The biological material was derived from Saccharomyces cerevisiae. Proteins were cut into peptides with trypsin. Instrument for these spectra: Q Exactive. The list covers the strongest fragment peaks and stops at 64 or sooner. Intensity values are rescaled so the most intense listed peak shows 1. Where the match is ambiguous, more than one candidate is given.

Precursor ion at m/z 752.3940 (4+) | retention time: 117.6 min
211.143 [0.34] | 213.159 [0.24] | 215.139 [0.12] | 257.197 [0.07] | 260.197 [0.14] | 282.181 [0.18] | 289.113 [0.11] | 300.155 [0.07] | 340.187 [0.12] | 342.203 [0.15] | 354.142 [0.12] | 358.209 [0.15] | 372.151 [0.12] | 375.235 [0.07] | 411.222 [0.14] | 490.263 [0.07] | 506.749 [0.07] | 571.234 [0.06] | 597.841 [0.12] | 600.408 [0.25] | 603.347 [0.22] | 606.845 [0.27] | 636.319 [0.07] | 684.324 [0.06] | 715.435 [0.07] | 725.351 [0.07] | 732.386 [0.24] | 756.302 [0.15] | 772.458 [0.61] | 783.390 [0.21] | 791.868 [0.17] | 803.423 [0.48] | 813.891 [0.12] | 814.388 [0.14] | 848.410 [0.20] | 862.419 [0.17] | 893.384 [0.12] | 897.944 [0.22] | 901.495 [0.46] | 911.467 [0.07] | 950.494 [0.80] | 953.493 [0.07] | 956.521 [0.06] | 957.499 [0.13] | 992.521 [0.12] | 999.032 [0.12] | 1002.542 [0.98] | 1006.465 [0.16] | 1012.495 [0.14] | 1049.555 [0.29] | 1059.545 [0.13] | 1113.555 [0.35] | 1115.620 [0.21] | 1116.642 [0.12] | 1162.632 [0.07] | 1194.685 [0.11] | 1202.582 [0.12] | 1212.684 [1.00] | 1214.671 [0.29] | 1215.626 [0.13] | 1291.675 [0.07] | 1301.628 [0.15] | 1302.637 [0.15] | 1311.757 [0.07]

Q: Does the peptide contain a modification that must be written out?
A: Nope.

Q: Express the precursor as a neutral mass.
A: Neutral mass = 4 × (m/z − 1.00728) = 3005.547 Da.

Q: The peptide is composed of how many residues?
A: 27 amino acid residues.

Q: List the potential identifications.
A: APLEDDDKKPDDDKIVPLTEGDIQVLK
Estimated confidence: 99%

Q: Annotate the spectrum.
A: 260.20 [y2]; 600.41 [y5]; 715.44 [y6]; 772.46 [y7]; 901.50 [y8]; 1002.54 [y9]; 1115.62 [y10]; 1212.68 [y11]; 606.85 [y11(2+)]; 1311.76 [y12]; 282.18 [b3]; 411.22 [b4]; 756.30 [b7]; 1012.50 [b9]; 506.75 [b9(2+)]; 791.87 [b14(2+)]; 848.41 [b15(2+)]; 897.94 [b16(2+)]; 1194.69 [y11-18]; 597.84 [y11-18(2+)]; 211.14 [int(PL)]; 213.16 [int(IV)]; 215.14 [int(LT)]; 257.20 [int(KK)]; 340.19 [int(PLE)]; 571.23 [int(PDDDK)]; 684.32 [int(PDDDKI)]

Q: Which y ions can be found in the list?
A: y2, y5, y6, y7, y8, y9, y10, y11 and y12.